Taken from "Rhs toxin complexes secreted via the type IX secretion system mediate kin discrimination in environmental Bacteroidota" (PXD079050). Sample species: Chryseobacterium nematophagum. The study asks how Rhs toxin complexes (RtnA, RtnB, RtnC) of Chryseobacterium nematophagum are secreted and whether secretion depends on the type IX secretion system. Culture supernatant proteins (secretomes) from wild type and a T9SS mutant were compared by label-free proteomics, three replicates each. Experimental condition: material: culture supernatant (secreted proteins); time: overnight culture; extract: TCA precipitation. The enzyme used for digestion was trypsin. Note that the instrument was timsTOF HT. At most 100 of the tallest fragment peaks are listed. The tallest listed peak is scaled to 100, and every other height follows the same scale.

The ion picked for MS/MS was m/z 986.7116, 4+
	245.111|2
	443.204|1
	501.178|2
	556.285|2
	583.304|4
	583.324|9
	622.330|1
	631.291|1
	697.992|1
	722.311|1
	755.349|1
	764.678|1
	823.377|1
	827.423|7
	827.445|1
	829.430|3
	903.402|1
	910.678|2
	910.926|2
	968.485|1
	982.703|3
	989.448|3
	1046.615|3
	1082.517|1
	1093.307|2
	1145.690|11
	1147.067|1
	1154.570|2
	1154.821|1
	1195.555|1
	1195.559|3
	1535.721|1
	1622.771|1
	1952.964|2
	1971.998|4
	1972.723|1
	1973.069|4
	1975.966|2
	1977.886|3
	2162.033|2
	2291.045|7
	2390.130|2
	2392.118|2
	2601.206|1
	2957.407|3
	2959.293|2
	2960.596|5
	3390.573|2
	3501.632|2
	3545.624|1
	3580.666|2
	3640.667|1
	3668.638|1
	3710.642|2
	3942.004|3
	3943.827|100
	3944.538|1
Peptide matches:
* AYAHLEQENERPPSPEELAEVLDMSEEDIKESMK (confidence 90%)
PTMs: none
Error: +0.9 ppm
Protein match: RNA polymerase sigma factor RpoD/SigA (D1631_11190, A0A3M7L9N2)
Position in protein: 141-174
Protein's organism: Chryseobacterium nematophagum
Order not shown by the fragments: A1-H4, E6-P13, P15-E17, L18-A19, L22-M24, S25-I29, K30-K34
Assignments: y(5) = 622.330; y(10) = 1195.555; y(30) = 3501.632; b(4) = 443.204; b(5) = 556.285; b(13) = 1535.721; b(14) = 1622.771; b(17) = 1977.886; b(17)²⁺ = 989.448; b(19) = 2162.033; b(20) = 2291.045; b(21) = 2390.130; b(21)²⁺ = 1195.559; y(21)-NH3 = 2392.118; b(23)-NH3 = 2601.206; parent = 3943.827